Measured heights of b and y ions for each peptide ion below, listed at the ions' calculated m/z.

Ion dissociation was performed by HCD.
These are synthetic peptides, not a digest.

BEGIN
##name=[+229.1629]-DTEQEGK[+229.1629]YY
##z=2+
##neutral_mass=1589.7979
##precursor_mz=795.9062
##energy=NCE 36
Mass  Relative intensity  label
345.197  100  b1
446.245  36  b2
575.287  92  b3
623.838  73  b7^2+
702.402  25  y3
703.346  74  b4
705.369  33  b8^2+
759.424  99  y4
832.389  89  b5
888.466  47  y5
889.410  45  b6
1016.525  37  y6
1145.568  23  y7
1246.615  42  y8
END

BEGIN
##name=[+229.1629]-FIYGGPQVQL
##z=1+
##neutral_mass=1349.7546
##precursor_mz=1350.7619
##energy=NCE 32
Mass  Relative intensity  label
359.229  5  y3
377.239  83  b1
490.323  100  b2
584.340  12  y5
653.386  81  b3
710.407  57  b4
767.429  84  b5
992.540  85  b7
1091.609  51  b8
1219.667  31  b9
END

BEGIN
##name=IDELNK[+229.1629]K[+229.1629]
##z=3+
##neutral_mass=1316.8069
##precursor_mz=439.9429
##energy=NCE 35
Mass  Relative intensity  label
229.118  30  b2
358.161  9  b3
367.270  18  y2^2+
376.276  51  y1
424.292  59  y3^2+
480.834  52  y4^2+
545.355  76  y5^2+
602.869  100  y6^2+
733.534  1  y2
END

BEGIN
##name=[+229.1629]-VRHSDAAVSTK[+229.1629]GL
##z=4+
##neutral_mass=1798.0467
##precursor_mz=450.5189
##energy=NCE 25
Mass  Relative intensity  label
132.102  14  y1
189.123  22  y2
322.849  2  b7^3+
367.734  4  y5^2+
384.882  4  b9^3+
412.732  6  b5^2+
448.251  11  b6^2+
483.770  89  b7^2+
533.304  52  b8^2+
537.651  100  b11^3+
546.381  20  y3
556.658  60  b12^3+
576.820  11  b9^2+
627.344  2  b10^2+
647.429  6  y4
734.461  5  y5
END

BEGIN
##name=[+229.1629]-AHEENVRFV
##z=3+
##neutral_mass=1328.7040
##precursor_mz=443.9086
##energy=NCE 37
Mass  Relative intensity  label
118.086  5  y1
219.637  56  b2^2+
265.155  6  y2
284.158  32  b3^2+
301.207  78  b1
348.679  16  b4^2+
405.701  12  b5^2+
421.256  23  y3
438.266  100  b2
455.235  3  b6^2+
515.259  3  y8^2+
520.324  19  y4
533.286  4  b7^2+
567.309  12  b3
634.367  43  y5
763.410  30  y6
810.394  3  b5
892.452  11  y7
END

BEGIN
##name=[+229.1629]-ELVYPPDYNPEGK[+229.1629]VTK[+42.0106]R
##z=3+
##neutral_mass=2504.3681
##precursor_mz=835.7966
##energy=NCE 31
Mass  Relative intensity  label
175.119  16  y1
359.213  29  b1
446.272  3  y3
472.297  34  b2
480.314  21  y6^2+
571.365  67  b3
593.361  40  y8^2+
650.383  11  y9^2+
731.914  81  y10^2+
734.429  100  b4
789.428  5  y11^2+
831.481  5  b5
837.954  12  y12^2+
886.481  93  y13^2+
959.620  7  y6
968.012  24  y14^2+
1017.547  6  y15^2+
1043.561  20  b7
1074.089  7  y16^2+
1088.662  3  y7
1166.135  4  b16^2+
1185.715  20  y8
1299.758  6  y9
1320.667  5  b9
1771.954  3  y13
END

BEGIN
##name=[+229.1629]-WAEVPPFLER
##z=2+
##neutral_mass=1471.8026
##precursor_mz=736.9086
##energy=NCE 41
Mass  Relative intensity  label
175.119  52  y1
304.162  5  y2
416.250  29  b1
417.246  8  y3
487.287  22  b2
529.287  1  y9^2+
564.314  3  y4
616.329  100  b3
661.367  8  y5
715.398  78  b4
758.420  56  y6
812.450  3  b5
857.488  25  y7
986.531  9  y8
1056.572  3  b7
1057.568  27  y9
END

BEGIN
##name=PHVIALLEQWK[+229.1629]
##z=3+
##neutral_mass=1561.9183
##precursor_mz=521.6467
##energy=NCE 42
Mass  Relative intensity  label
235.119  71  b2
281.681  3  y2^2+
334.187  26  b3
376.276  100  y1
447.271  14  b4
518.309  41  b5
562.355  64  y2
631.393  41  b6
690.414  15  y3
744.477  8  b7
819.456  6  y4
END

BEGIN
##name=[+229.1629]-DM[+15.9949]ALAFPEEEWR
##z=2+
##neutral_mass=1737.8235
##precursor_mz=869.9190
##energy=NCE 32
Mass  Relative intensity  label
175.119  40  y1
345.197  51  b1
361.198  100  y2
490.241  26  y3
492.233  11  b2
563.270  14  b3
619.283  33  y4
676.354  23  b4
747.391  37  b5
845.379  54  y6
894.459  52  b6
992.447  33  y7
1063.484  43  y8
1120.555  7  b8
1176.568  24  y9
1247.605  27  y10
1249.597  8  b9
1378.640  14  b10
1394.641  5  y11
1564.719  2  b11
END

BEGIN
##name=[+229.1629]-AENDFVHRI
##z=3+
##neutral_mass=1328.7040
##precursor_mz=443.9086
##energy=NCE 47
Mass  Relative intensity  label
213.135  16  y3^2+
262.669  1  y4^2+
288.203  28  y2
301.207  100  b1
425.262  50  y3
430.250  88  b2
524.330  19  y4
544.293  36  b3
659.320  49  b4
671.399  3  y5
END

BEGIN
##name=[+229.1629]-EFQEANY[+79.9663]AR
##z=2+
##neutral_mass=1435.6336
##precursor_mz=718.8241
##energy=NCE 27
Mass  Relative intensity  label
175.119  83  y1
246.156  10  y2
359.213  100  b1
489.186  14  y3
506.281  36  b2
603.229  20  y4
634.340  38  b3
674.266  94  y5
763.382  88  b4
803.308  23  y6
834.419  25  b5
948.462  28  b6
1191.492  22  b7
1262.529  41  b8
END

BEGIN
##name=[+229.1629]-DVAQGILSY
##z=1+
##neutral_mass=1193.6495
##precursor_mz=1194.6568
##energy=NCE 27
Mass  Relative intensity  label
345.197  9  b1
444.266  18  b2
515.303  25  b3
643.361  42  b4
680.361  3  y6
700.383  39  b5
751.398  2  y7
813.467  100  b6
850.467  1  y8
926.551  84  b7
1013.583  45  b8
END

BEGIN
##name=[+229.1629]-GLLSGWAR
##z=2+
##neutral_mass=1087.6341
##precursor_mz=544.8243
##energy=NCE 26
Mass  Relative intensity  label
175.119  100  y1
287.192  10  b1
400.276  20  b2
513.360  30  b3
576.289  20  y5
600.392  20  b4
657.413  40  b5
689.373  20  y6
843.493  50  b6
914.530  50  b7
END

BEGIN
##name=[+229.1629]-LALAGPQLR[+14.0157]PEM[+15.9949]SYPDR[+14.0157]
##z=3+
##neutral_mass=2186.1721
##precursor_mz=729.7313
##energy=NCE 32
Mass  Relative intensity  label
189.135  100  y1
304.162  1  y2
343.254  29  b1
401.214  5  y3
414.291  19  b2
512.724  8  y8^2+
527.375  17  b3
564.278  7  y4
582.377  10  b9^2+
598.413  17  b4
651.310  4  y5
655.434  17  b5
695.424  15  b11^2+
766.880  2  y12^2+
768.942  2  b12^2+
795.391  5  y13^2+
798.345  2  y6
812.458  5  b13^2+
830.909  6  y14^2+
880.545  8  b7
887.451  5  y15^2+
893.990  8  b14^2+
922.970  11  y16^2+
993.629  4  b8
1000.030  21  b16^2+
1024.440  7  y8
END